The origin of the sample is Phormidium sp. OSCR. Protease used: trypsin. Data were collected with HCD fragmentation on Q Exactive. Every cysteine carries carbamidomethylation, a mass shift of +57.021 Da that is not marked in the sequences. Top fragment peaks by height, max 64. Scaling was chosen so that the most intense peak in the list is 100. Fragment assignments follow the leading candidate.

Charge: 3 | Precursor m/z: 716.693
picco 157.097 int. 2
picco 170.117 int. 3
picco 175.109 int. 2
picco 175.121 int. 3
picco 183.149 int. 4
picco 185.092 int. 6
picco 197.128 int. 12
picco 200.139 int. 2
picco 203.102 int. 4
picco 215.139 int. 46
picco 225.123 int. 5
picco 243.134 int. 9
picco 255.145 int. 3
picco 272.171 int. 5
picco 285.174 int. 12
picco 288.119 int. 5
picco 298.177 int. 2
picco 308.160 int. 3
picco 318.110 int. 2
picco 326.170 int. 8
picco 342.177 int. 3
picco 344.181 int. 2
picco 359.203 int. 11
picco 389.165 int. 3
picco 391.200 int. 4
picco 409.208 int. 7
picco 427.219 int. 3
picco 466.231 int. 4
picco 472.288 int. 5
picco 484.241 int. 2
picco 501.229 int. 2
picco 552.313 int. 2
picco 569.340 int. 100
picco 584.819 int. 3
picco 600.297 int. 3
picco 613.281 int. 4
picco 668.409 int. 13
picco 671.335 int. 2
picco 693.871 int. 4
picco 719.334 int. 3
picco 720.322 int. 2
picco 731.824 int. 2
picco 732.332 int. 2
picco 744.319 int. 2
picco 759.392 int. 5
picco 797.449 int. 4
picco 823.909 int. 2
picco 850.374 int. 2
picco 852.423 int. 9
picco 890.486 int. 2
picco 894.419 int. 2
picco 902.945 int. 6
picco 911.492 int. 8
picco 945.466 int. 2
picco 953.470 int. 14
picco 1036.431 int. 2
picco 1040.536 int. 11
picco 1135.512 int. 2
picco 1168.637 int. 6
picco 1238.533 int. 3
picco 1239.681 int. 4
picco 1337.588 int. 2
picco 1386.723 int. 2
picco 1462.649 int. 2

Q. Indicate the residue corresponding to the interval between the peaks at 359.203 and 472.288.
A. Between the peaks lies a gap of 113.085, matching leucine or isoleucine (L/I), for which the residue mass is 113.084.

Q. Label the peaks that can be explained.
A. {"175.121": "y1+ +R", "272.171": "y2+ +P", "359.203": "y3+ +S", "472.288": "y4+ +I", "569.340": "y5+ +P", "285.174": "y5++", "1040.536": "y9+", "1168.637": "y10+ +K", "584.819": "y10++", "1386.723": "y12+ +FA", "693.871": "y12++", "759.392": "y13++ +M", "823.909": "y14++ +E", "852.423": "y15++ +G", "902.945": "y16++ +T", "953.470": "y17++ +T", "243.134": "b2+ +EI", "344.181": "b3+ +T", "255.145": "y2-NH3+", "342.177": "y3-NH3+", "552.313": "y5-NH3+", "225.123": "b2-H2O+", "326.170": "b3-H2O+", "427.219": "b4-H2O+", "484.241": "b5-H2O+", "613.281": "b6-H2O+", "744.319": "b7-H2O+", "215.139": "a2+", "157.097": "SP-CO internal", "175.109": "TT-CO internal", "185.092": "SP internal", "200.139": "AK internal", "203.102": "TT internal", "288.119": "TGE internal", "298.177": "PIS internal", "318.110": "GEM internal", "389.165": "TTGE internal"}

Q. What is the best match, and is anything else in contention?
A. EITTGEMFAKDNEIPISPR (confidence 99%)

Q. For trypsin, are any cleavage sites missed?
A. Cleavage did not occur after K10; the total is 1.

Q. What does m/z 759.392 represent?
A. The ion at m/z 759.392 is y13++, corresponding to the last 13 residues (MFAKDNEIPISPR), charge 2+.